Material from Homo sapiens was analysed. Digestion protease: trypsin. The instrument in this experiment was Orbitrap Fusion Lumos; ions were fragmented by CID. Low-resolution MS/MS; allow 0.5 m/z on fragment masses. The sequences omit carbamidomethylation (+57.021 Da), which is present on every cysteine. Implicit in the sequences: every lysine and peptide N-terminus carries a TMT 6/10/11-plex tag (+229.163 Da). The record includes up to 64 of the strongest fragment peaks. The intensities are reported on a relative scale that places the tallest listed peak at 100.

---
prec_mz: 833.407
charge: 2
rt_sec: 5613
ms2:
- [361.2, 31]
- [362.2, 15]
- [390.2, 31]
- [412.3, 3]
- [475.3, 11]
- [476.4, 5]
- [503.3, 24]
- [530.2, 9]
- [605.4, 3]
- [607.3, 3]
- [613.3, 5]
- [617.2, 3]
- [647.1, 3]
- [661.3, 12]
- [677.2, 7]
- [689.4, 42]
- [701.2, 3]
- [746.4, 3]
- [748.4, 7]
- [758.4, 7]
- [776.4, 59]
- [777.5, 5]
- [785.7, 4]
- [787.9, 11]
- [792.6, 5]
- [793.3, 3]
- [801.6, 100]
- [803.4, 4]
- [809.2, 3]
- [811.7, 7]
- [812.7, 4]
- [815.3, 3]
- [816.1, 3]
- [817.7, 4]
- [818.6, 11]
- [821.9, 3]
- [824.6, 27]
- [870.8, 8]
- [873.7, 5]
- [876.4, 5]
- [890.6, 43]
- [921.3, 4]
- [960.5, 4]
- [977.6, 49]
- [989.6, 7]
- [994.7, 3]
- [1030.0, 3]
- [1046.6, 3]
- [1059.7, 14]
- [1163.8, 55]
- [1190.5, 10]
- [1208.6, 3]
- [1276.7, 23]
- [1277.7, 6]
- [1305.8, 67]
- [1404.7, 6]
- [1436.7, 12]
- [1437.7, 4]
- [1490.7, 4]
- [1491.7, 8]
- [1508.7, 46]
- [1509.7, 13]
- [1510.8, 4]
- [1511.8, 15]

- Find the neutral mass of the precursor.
  M = (m/z − 1.00728) × 2 = 1664.799 Da.

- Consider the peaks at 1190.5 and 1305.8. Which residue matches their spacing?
  Observed 115.3, residue mass 115.0, matched to aspartate (D).

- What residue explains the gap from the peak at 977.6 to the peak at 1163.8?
  Observed difference: 186.2. Matching residue: tryptophan (W). Residue mass: 186.1.

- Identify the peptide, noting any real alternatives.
  CLWSPWMDVSR
Probability correct: 99%
Also possible: n/a

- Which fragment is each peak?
  * 361.2 = y3
* 390.2 = b1
* 475.3 = a2
* 503.3 = b2
* 607.3 = y5
* 661.3 = a3
* 689.4 = b3
* 748.4 = a4
* 758.4 = b4-18
* 776.4 = b4
* 777.5 = b4 isotope
* 824.6 = p-18^2+
* 890.6 = y7
* 960.5 = y8-17
* 977.6 = y8
* 1059.7 = b6
* 1163.8 = y9
* 1190.5 = b7
* 1276.7 = y10
* 1305.8 = b8
* 1404.7 = b9
* 1491.7 = b10

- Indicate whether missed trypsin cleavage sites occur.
  No, none.

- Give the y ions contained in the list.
  y3, y5, y7, y8, y9 and y10.

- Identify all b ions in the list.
  b1, b2, b3, b4, b6, b7, b8, b9 and b10.